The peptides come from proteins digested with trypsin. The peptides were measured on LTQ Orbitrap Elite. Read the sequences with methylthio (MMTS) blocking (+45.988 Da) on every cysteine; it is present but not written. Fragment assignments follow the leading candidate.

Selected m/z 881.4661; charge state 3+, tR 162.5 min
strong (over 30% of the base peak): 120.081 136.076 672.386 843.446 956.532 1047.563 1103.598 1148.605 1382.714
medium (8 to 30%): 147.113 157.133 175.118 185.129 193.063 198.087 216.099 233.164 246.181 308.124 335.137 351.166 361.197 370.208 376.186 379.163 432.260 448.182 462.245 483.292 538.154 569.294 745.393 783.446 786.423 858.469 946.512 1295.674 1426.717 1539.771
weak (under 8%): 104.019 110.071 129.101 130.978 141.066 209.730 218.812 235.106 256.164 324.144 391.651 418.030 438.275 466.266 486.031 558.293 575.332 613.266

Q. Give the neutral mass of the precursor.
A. Taking the proton mass 1.00728 off the m/z and then multiplying by 3 gives 2641.376 Da.

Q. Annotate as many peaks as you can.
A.
- y1 +R, 175.118
- y2 +W, 361.197
- y3 +T, 462.245
- y4 +I, 575.332
- y5 +P, 672.386
- y6 +N, 786.423
- y7 +G, 843.446
- y8 +L, 956.532
- y9 +F, 1103.598
- b2 +AI, 185.129
- b3 +A, 256.164
- b4 +N, 370.208
- b5 +I, 483.292
- b7 +DF, 745.393
- b8 +I, 858.469
- b13, 1426.717
- b14 +L, 1539.771
- y4-NH3, 558.293
- b5-NH3, 466.266
- a2, 157.133
- internal-FS, 235.106
- internal-SGY, 308.124
- internal-GYN, 335.137
- internal-IDF, 376.186
- Imm-F, 120.081
- Imm-Y, 136.076

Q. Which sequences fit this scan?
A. AIANIDFIFSGYNLFLGNPITWR
Estimated confidence: 0.99

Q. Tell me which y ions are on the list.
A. y1, y2, y3, y4, y5, y6, y7, y8 and y9.